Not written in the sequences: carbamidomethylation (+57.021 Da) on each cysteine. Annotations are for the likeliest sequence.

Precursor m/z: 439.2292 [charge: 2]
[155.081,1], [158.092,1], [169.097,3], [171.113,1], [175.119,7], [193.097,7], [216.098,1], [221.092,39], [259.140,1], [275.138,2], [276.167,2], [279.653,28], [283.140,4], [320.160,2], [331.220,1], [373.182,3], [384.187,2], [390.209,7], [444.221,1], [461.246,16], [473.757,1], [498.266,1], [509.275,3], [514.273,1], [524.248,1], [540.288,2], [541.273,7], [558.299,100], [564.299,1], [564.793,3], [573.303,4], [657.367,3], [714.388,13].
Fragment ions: 175.119 (y1 +R), 276.167 (y2 +T), 390.209 (y3 +N), 461.246 (y4 +A), 558.299 (y5 +P), 279.653 (y5 2+), 657.367 (y6 +V), 714.388 (y7 +G), 221.092 (b2 +YG), 320.160 (b3 +V), 158.092 (y1-NH3), 259.140 (y2-NH3), 373.182 (y3-NH3), 444.221 (y4-NH3), 540.288 (y5-H2O), 541.273 (y5-NH3), 193.097 (a2), 169.097 (int(PA)), 216.098 (int(NT)), 283.140 (int(PAN)), 384.187 (int(PANT))
Putative peptide: YGVPANTR (prob. 0.99)
Mods: none | Monoisotopic mass: 876.4454 Da | Bonds covered: 7 of 7 | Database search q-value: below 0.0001 | Organism: Ruegeria pomeroyi

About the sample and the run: Species listed for the study: Alteromonas macleodii and Ruegeria pomeroyi DSS-3. Sample conditions: strain: DSS-3; material: cells; medium: glucose + acetate. Cleaved with trypsin. The spectra were recorded on Orbitrap Fusion.